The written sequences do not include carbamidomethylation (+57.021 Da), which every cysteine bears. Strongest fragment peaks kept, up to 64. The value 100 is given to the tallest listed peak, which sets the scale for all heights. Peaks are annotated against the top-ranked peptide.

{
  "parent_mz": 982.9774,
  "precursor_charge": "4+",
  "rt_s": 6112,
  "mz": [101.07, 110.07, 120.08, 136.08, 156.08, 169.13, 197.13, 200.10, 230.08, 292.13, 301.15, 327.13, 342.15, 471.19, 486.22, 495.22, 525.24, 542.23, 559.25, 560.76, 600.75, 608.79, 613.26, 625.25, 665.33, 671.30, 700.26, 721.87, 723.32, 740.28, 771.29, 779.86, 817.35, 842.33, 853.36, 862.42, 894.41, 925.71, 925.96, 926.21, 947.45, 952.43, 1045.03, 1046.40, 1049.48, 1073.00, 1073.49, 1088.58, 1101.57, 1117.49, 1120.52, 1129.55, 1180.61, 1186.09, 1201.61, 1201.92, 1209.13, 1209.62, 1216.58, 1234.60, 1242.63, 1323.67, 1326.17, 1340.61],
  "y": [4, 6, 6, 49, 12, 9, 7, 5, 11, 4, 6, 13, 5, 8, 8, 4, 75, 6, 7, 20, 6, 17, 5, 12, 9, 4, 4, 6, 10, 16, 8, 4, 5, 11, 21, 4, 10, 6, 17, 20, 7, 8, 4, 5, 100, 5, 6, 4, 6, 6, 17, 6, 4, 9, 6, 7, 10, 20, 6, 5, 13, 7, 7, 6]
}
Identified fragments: 101.07 Q immonium, 110.07 H immonium, 120.08 F immonium, 136.08 Y immonium, 156.08 y1, 169.13 internal-PV-CO, 197.13 internal-PV, 200.10 internal-AQ, 230.08 b2, 292.13 internal-AGY, 301.15 internal-TAQ, 327.13 b3, 342.15 internal-PPM(+15.99), 471.19 internal-PPM(+15.99)E, 525.24 y9++, 542.23 internal-PPM(+15.99)EA, 560.76 y10++, 613.26 internal-PPM(+15.99)EAA, 625.25 y5, 700.26 b6, 740.28 y6, 771.29 b7, 842.33 b8, 853.36 y7, 925.71 y35++++, 925.96 y35++++ isotope, 926.21 y35++++ 2nd isotope, 947.45 y18++, 952.43 y8, 1049.48 y9, 1073.00 y20++, 1120.52 y10, 1129.55 y21++, 1186.09 y22++, 1242.63 y23++, 1340.61 y12
Interpretation: NDPPM(+15.99)EAAGFTAQVIILNHPGQISAGYAPVLDCHTAH - 99%
Calculated monoisotopic mass: 3927.8672 Da | Precursor error: +3.4 ppm | Protein's organism: Homo sapiens

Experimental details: The analysed material came from Homo sapiens. Recorded for this sample: strain: JY; material: cells; extract: HLA class I bound peptides (immunoprecipitation). Fragmentation type: HCD.